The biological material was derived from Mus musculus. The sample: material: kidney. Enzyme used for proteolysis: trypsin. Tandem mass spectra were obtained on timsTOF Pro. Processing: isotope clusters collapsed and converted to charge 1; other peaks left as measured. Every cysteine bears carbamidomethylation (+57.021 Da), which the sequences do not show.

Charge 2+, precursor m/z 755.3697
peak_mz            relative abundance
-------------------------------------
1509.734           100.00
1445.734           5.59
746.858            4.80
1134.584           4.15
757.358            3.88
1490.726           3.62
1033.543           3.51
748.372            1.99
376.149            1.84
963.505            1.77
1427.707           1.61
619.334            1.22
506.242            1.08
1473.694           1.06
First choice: M(+15.99)DLTAK(+86.04)ELTEEK
Confidence: possible
Measured neutral mass: 1508.725 Da
Assigned peaks: 376.149 b3, 506.242 y4, 619.334 y5, 746.858 p-NH3²⁺, 748.372 y6, 1033.543 y8, 1134.584 y9, 1509.734 p